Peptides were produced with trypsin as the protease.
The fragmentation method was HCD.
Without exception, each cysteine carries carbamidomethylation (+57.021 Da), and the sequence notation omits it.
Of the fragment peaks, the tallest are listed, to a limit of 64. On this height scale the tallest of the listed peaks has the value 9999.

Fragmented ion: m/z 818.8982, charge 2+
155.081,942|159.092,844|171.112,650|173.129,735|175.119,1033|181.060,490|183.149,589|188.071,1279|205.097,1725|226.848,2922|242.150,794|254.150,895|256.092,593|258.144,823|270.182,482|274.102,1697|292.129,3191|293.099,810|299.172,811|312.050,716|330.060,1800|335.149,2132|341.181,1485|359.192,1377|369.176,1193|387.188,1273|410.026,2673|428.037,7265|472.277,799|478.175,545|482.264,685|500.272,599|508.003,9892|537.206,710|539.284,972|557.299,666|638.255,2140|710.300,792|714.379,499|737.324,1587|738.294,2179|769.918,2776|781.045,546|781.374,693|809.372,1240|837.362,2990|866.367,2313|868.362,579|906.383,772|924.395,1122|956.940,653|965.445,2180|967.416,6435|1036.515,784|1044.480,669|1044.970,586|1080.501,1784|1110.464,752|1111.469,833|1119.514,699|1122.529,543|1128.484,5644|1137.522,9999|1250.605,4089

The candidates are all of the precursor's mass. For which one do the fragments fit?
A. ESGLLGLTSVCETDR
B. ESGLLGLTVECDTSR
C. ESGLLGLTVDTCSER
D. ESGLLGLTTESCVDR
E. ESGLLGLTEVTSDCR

Choose E, ESGLLGLTEVTSDCR.

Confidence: secure
Peak identities:
  175.119 y1
  256.092 b3-H2O
  258.144 int(SGL)
  274.102 b3
  335.149 y2
  359.192 a4
  369.176 b4-H2O
  387.188 b4
  472.277 a5
  482.264 b5-H2O
  500.272 b5
  537.206 y4
  539.284 b6-H2O
  557.299 b6
  638.255 y5
  737.324 y6
  866.367 y7
  967.416 y8
  1080.501 y9
  1119.514 y10-H2O
  1137.522 y10
  1250.605 y11